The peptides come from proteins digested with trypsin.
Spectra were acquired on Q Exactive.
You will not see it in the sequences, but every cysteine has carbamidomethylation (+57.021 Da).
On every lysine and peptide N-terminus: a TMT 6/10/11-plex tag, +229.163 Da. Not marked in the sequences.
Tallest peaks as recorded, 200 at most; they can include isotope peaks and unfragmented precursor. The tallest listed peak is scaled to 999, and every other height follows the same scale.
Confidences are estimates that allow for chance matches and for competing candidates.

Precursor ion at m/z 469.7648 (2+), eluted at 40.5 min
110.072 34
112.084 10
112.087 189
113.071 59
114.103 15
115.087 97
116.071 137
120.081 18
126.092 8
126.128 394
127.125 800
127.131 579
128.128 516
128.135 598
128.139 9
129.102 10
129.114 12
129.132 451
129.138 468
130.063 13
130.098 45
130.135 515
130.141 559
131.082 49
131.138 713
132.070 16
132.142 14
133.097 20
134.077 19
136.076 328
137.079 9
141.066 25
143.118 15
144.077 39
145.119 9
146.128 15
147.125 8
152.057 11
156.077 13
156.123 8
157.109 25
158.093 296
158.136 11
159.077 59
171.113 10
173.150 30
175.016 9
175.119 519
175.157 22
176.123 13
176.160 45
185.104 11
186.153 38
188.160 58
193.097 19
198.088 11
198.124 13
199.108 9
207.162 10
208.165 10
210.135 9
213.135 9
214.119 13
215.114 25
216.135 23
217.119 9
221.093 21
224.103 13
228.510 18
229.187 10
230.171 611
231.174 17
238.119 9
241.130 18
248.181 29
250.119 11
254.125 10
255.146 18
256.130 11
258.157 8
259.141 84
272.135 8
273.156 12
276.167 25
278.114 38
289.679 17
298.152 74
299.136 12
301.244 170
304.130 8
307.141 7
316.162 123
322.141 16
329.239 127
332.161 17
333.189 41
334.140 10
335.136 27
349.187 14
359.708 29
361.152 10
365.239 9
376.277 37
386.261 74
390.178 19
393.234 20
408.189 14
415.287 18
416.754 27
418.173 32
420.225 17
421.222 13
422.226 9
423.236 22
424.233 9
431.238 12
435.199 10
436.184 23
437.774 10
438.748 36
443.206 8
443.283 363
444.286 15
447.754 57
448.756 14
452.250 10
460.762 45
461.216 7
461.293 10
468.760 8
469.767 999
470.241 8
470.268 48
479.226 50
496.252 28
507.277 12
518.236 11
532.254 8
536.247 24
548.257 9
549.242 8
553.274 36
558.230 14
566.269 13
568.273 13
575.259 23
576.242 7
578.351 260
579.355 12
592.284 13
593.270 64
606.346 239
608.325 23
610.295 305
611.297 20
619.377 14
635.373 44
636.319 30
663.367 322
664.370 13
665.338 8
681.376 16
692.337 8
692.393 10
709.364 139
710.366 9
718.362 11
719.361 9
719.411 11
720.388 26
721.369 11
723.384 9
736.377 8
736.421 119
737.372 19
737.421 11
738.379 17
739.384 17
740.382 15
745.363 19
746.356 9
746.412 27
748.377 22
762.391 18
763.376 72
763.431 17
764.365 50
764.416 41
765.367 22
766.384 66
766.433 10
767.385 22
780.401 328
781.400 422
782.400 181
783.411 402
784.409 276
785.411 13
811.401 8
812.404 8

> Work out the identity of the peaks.
112.087 imm(R-NH3)
126.128 reporter
127.125 reporter
127.131 reporter
128.128 reporter
128.135 reporter
128.139 reporter
129.114 imm(R)
129.132 reporter
129.138 reporter
130.135 reporter
130.141 reporter
131.082 internal GT-CO
131.138 reporter
132.142 reporter isotope
136.076 imm(Y)
137.079 imm(Y) isotope
141.066 internal GT-H2O
157.109 y1-H2O
158.093 y1-NH3
159.077 internal GT
175.119 y1
176.123 y1 isotope
193.097 internal GY-CO
221.093 internal GY
230.171 intact tag
231.174 intact tag isotope
258.157 y2-H2O
259.141 y2-NH3
276.167 y2
278.114 internal GGY
301.244 a1
304.130 internal YGT-H2O
316.162 y3-NH3
322.141 internal YGT
329.239 b1
333.189 y3
335.136 internal GGYG
386.261 b2
415.287 a3
443.283 b3
444.286 b3 isotope
460.762 precursor-H2O++
469.767 precursor++
470.268 precursor++ isotope
479.226 y4-NH3
496.252 y4
536.247 y5-NH3
553.274 y5
578.351 a4
579.355 a4 isotope
592.284 y6-H2O
593.270 y6-NH3
606.346 b4
610.295 y6
611.297 y6 isotope
635.373 a5
663.367 b5
664.370 b5 isotope
736.421 a6
737.421 a6 isotope
746.412 b6-H2O
764.416 b6

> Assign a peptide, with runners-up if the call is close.
VGGYGTR
Confidence: high, 99%